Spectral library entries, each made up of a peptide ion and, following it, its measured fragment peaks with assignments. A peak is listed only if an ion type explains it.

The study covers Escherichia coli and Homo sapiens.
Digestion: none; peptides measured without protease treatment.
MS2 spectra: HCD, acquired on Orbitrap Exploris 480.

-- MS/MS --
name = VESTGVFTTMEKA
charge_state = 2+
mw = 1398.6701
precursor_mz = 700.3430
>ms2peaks
120.081 ... 28 "imm F"
161.092 ... 7 "int ST-28"
171.077 ... 8 "int ST-18"
189.087 ... 8 "int ST"
201.124 ... 100 "a2"
218.150 ... 19 "y2"
229.119 ... 77 "b2"
240.135 ... 14 "int EK-18"
258.145 ... 7 "int EK"
298.140 ... 7 "b3-18"
316.151 ... 11 "b3"
329.183 ... 5 "y3-18"
345.177 ... 5 "int STGV"
347.193 ... 8 "y3"
362.138 ... 4 "int TME"
399.187 ... 4 "b4-18"
446.226 ... 4 "a5"
456.208 ... 7 "b5-18"
463.189 ... 5 "int TTME"
474.222 ... 6 "b5"
478.232 ... 10 "y4"
579.282 ... 17 "y5"
680.329 ... 22 "y6"
809.392 ... 5 "y7-18"
827.398 ... 53 "y7"
926.465 ... 13 "y8"
983.488 ... 38 "y9"
1084.538 ... 22 "y10"
1153.556 ... 8 "y11-18"
1171.568 ... 78 "y11"
1282.594 ... 6 "y12-18"
1300.609 ... 12 "y12"
Assignment confidence: confident

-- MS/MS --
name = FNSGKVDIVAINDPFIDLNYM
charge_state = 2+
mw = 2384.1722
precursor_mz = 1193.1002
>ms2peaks
120.081 ... 41 "imm F"
136.076 ... 37 "imm Y"
201.123 ... 30 "int DI-28"
217.134 ... 34 "int PF-28"
228.134 ... 26 "int IN"
229.118 ... 23 "int DI"
245.128 ... 37 "int PF"
250.119 ... 48 "int NY-28"
262.119 ... 14 "b2"
278.114 ... 30 "int NY"
313.121 ... 31 "y2"
343.161 ... 47 "int IND"
358.215 ... 18 "int PFI"
360.155 ... 20 "int DPF"
410.139 ... 11 "y3-17"
414.198 ... 17 "int AIND"
427.166 ... 11 "y3"
473.240 ... 100 "int DPFI"
506.224 ... 20 "int DLNY"
534.268 ... 20 "b5"
586.328 ... 19 "int PFIDL"
615.326 ... 14 "b6-18"
633.337 ... 44 "b6"
700.370 ... 36 "int PFIDLN"
748.363 ... 38 "b7"
751.336 ... 12 "y6-17"
833.451 ... 15 "a8"
844.425 ... 12 "b8-17"
861.447 ... 68 "b8"
943.489 ... 12 "b9-17"
960.517 ... 84 "b9"
995.448 ... 12 "y8-17"
1012.485 ... 29 "y8"
1014.518 ... 11 "b10-17"
1031.552 ... 63 "b10"
1144.636 ... 60 "b11"
1258.676 ... 26 "b12"
1356.684 ... 19 "b13-17"
1373.707 ... 76 "b13"
1617.823 ... 13 "b15"
Assignment confidence: fairly confident

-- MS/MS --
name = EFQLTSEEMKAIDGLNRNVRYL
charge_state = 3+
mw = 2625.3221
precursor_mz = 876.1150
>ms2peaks
120.081 ... 100 "imm F"
132.102 ... 10 "y1"
136.076 ... 55 "imm Y"
197.129 ... 22 "int LT-18"
214.155 ... 9 "int QL-28"
215.140 ... 15 "int LT"
217.082 ... 10 "int SE"
242.150 ... 11 "int QL"
249.124 ... 39 "a2"
259.109 ... 19 "b2-18"
276.135 ... 14 "int FQ"
277.116 ... 9 "b2"
387.167 ... 43 "b3-18"
405.178 ... 32 "b3"
552.818 ... 32 "y9^2"
702.391 ... 12 "y12^2"
741.393 ... 18 "y19^3"
766.437 ... 12 "y13^2"
896.482 ... 20 "y15^2"
961.002 ... 20 "y16^2"
1004.519 ... 57 "y17^2"
1046.539 ... 14 "y18-17^2"
1055.049 ... 88 "y18^2"
1102.578 ... 9 "y19-18^2"
1104.626 ... 19 "y9"
1111.591 ... 50 "y19^2"
1175.611 ... 16 "y20^2"
Assignment confidence: confident

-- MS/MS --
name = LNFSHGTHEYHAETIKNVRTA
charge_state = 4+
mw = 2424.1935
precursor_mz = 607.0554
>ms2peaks
110.071 ... 97 "imm H"
120.081 ... 47 "imm F"
136.076 ... 37 "imm Y"
191.103 ... 22 "y2"
200.140 ... 19 "a2"
211.108 ... 30 "b2-17"
225.098 ... 55 "int SH"
228.134 ... 78 "b2"
560.316 ... 85 "y5"
609.641 ... 18 "y16^3"
609.980 ... 22 "y16^3 isotope"
620.343 ... 36 "y11^2"
655.331 ... 61 "y17^3"
684.348 ... 79 "y18^3"
688.412 ... 67 "y6"
701.873 ... 54 "y12^2"
733.365 ... 100 "y19^3"
771.379 ... 87 "y20^3"
801.500 ... 18 "y7"
803.858 ... 21 "b14-18^2"
804.348 ... 18 "b14-17^2"
834.925 ... 24 "y14^2"
902.542 ... 32 "y8"
913.963 ... 65 "y16^2"
1026.018 ... 18 "y18^2"
1031.585 ... 31 "y9"
1102.624 ... 29 "y10"
Assignment confidence: confident